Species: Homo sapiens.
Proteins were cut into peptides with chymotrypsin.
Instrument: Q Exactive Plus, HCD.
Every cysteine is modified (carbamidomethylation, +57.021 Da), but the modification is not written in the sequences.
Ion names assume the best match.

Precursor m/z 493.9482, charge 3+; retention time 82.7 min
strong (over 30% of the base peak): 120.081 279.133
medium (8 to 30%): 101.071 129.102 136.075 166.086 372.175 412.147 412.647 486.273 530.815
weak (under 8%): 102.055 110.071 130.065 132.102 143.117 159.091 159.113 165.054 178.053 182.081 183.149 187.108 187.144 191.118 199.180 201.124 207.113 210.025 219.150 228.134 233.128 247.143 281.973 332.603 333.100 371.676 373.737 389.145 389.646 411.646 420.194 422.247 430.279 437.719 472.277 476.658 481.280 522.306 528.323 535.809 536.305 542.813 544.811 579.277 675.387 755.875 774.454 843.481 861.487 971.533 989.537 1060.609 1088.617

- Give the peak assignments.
  182.081: y1 +Y | 279.133: y2 +P | 528.323: b5 | 675.387: b6 +F | 774.454: b7 +V | 989.537: b9 +QS | 1088.617: b10 +V | 544.811: b10(2+) | 971.533: b9-H2O | 486.273: b9-H2O(2+) | 535.809: b10-H2O(2+) | 536.305: b10-NH3(2+) | 159.113: int(SV-CO) | 187.108: int(SV) | 219.150: int(VF-CO) | 228.134: int(VQ) | 247.143: int(VF) | 101.071: immonium Q | 120.081: immonium F | 136.075: immonium Y

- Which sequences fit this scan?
  RSKGVFVQSVLPY (near certain, 98%)

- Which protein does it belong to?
  Very-long-chain 3-oxoacyl-CoA reductase (HSD17B12, Q53GQ0), residues 221 to 233.

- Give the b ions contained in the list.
  b5, b6, b7, b9 and b10.

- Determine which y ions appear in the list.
  y1 and y2.